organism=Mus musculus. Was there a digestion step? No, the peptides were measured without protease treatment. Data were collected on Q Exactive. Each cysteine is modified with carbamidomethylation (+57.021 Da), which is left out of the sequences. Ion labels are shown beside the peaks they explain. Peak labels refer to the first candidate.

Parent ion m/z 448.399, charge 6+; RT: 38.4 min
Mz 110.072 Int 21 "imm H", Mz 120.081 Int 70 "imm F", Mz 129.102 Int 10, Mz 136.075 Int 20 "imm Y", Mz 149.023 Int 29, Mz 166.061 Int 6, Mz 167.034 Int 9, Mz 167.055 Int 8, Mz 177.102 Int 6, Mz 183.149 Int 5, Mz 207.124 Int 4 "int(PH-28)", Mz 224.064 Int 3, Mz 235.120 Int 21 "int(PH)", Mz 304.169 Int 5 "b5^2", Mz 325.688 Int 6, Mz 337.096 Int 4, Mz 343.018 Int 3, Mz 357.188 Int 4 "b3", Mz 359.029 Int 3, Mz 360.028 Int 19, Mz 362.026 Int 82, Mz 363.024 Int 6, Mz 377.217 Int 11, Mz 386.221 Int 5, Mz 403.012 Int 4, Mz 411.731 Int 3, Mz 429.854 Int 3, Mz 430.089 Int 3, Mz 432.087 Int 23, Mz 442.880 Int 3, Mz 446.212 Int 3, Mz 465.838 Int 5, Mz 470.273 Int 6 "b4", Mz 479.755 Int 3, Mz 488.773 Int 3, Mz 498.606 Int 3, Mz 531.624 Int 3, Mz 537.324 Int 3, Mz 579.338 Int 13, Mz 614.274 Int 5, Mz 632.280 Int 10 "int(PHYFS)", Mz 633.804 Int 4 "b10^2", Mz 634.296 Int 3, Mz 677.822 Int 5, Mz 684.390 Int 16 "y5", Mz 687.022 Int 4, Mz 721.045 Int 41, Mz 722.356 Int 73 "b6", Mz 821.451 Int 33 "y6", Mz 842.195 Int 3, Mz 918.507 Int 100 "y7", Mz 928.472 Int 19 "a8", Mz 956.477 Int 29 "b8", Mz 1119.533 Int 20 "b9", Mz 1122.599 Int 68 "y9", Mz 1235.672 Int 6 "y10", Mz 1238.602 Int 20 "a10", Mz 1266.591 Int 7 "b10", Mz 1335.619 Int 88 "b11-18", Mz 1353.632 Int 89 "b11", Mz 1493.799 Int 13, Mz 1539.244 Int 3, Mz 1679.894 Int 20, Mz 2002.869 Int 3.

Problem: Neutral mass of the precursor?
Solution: From (m/z − 1.00728) × 6 we get 2684.350 Da.

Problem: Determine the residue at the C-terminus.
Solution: F (phenylalanine).

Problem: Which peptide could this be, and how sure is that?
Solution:
1) ARELHDPHYFSPIGFPHKRPHF, probability 99%

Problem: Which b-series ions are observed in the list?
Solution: b3, b4, b5, b6, b8, b9, b10 and b11.

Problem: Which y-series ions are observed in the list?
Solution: y5, y6, y7, y9 and y10.